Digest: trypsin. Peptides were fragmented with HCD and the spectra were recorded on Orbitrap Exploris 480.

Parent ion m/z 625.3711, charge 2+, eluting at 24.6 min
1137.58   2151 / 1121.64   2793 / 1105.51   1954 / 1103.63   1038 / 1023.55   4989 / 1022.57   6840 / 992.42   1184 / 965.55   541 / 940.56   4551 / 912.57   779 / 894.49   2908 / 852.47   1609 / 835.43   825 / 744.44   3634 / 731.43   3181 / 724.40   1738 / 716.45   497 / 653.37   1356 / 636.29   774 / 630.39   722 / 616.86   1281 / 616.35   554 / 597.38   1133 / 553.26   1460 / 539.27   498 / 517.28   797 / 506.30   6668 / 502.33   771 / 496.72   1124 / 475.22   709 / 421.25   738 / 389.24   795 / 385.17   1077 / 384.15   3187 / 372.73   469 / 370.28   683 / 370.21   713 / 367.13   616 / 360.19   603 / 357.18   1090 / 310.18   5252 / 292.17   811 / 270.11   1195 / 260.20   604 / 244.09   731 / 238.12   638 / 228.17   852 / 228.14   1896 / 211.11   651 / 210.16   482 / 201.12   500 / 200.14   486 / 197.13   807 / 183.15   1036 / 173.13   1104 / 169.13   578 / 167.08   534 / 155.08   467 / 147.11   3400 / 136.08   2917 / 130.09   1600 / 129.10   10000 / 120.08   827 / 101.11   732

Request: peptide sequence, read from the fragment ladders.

At charge 2+, a precursor m/z of 625.3711 gives a neutral mass of 1248.728 Da.

y-ion series, C-terminus onward, starting at 19.018 (water plus a proton):
y1 147.11: +128.09 = K
y2 310.18: +163.07 = Y
y4 506.30: +196.12 = a gap, perhaps P + V
y5 653.37: +147.07 = F
y6 724.40: +71.03 = A
y7 852.47: +128.07 = Q
y8 965.55: +113.08 = L/I
y9 1022.57: +57.02 = G
y10 1121.64: +99.07 = V
Taking the last y ion from MH+ leaves 128.09 = K

The b ladder begins at 1.007 (a proton) and is read from the N-terminus:
b2 228.17: +227.16 = a gap, perhaps K + V
b? 597.38: +369.21 = unidentified residues
b? 744.44: +147.06 = F
b? 940.56: +196.12 = a gap, perhaps P + V
b? 1103.63: +163.07 = Y
From the final b ion to the full peptide (MH+, water subtracted): 128.09 = K

Result: KVGLQAF[gap 196.12]YK, incomplete where a mass is shown. Leu and Ile weigh the same, so both are written L.

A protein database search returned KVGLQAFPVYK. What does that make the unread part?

PV accounts for the 196.12 gap (calc. 196.121).
The peptide's calculated mass is 1248.723 Da.

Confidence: confident, 99%
Peak labels:
mz,ion
101.11,a1+
120.08,imm(F)
129.10,y1-H2O+
130.09,y1-NH3+
136.08,imm(Y)
147.11,y1+
169.13,PV-CO internal
197.13,PV internal
210.16,b2-H2O+
228.17,b2+
292.17,y2-H2O+
310.18,y2+
360.19,PVY internal
370.21,GLQA internal
372.73,b7++
421.25,b8++
506.30,y4+
597.38,b6+
616.86,precursor-NH3++
653.37,y5+
716.45,a7+
724.40,y6+
744.44,b7+
835.43,y7-NH3+
852.47,y7+
912.57,a9+
940.56,b9+
965.55,y8+
1022.57,y9+
1103.63,b10+
1121.64,y10+
Likely co-fragmented peptide: INEYTQIELK/2 at m/z 625.84, with b2+ 228.14, y2+ 260.20, b3+ 357.18, y3+ 389.24, y4+ 502.33, y5+ 630.39, y6+ 731.43, y7+ 894.49, y9+ 1137.58